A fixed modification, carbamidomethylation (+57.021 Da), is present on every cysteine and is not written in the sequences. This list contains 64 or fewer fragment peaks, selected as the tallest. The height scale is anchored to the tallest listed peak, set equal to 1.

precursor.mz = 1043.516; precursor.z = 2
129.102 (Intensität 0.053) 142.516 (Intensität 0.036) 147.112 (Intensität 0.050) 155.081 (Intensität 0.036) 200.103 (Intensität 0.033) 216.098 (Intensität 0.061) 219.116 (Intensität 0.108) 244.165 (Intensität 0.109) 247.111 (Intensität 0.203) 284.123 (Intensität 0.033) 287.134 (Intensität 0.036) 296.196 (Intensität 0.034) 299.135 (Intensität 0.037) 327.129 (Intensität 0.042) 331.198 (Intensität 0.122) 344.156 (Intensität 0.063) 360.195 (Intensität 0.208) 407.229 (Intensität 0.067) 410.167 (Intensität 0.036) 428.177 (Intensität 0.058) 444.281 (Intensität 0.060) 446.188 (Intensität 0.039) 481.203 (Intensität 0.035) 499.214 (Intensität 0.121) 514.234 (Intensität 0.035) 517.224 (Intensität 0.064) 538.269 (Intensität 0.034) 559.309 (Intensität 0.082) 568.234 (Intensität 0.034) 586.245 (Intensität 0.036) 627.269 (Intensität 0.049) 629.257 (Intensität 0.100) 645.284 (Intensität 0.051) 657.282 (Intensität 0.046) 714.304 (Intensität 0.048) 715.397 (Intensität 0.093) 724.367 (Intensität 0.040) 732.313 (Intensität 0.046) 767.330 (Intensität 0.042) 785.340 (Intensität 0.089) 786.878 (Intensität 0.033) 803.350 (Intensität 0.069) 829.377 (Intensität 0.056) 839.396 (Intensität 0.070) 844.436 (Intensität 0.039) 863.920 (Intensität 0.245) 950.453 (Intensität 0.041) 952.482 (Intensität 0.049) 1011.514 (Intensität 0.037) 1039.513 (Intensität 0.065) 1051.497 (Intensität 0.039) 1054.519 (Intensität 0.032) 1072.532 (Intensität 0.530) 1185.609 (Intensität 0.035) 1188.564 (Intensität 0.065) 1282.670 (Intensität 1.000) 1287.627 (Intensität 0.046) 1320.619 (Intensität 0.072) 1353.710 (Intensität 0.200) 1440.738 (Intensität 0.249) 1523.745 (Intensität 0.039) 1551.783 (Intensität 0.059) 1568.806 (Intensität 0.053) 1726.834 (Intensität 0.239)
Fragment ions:
m/z 147.11: y1 +K
m/z 407.23: y3 +PY
m/z 538.27: y4 +M
m/z 950.45: y7 +HFQ
m/z 1051.50: y8 +T
m/z 1188.56: y9 +H
m/z 1287.63: y10 +V
m/z 786.88: y13(2+) +GID
m/z 1726.83: y15 +PG
m/z 863.92: y15(2+)
m/z 247.11: b2 +M[+15.9949]V
m/z 360.20: b3 +I
m/z 129.10: y1-18
m/z 296.20: b3-64
m/z 219.12: a2
m/z 1011.51: precursor-64(2+)
Match: M[+15.9949]VIPGGIDVHTHFQMPYK
Reliability: 99%
PTMs: oxidation on M1 | Formula: C95H144N24O25S2 | Monoisotopic mass: 2085.0176 Da | Share of listed intensity explained: 25% | Cleavages seen: 10 of 17 | Residues whose order the peaks leave open: M1-V2, P4-G5, G6-D8, H12-Q14, P16-Y17

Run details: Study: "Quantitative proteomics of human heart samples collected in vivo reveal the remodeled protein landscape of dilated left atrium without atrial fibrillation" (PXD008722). The sample was sourced from Homo sapiens. Conditions of this sample: material: right atrium biopsy; clinical group: mitral valve regurgitation; fraction: 5. The protease here was trypsin. Instrument: Q Exactive, HCD.